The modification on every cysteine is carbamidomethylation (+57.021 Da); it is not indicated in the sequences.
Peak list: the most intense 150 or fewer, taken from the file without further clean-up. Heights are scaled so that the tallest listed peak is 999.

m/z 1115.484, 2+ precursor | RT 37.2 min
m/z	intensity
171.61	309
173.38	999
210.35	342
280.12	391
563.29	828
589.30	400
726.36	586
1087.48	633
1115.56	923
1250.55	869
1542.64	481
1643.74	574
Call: SAIEGETYEYTEMYPGFSR
Confidence in the match: probable
Elemental formula: C99H140N22O35S | Theoretical neutral mass: 2228.9572 Da | Share of listed intensity explained: 54% | Cleavages seen: 6 of 18 | Protein match: Rubrerythrin-1 (rbr1, A0A0D8FWX3) | Location: 85-103 | Measured neutral mass: 2228.953 Da
Annotated peaks:
563.29	y(5)
726.36	y(6)
1087.48	y(9)
1250.55	y(10)
1542.64	y(12)
1643.74	y(13)

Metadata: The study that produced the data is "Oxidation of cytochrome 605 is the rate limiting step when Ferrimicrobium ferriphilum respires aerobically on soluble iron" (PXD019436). The sample under study is from Ferrimicrobium acidiphilum DSM 19497. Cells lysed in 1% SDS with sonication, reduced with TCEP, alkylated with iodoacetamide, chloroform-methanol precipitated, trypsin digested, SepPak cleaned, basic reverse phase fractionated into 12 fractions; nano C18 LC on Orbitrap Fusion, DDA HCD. Sample details: strain: DSM 19497; material: cells. The proteins underwent trypsin digestion. Measured on Orbitrap Fusion (HCD).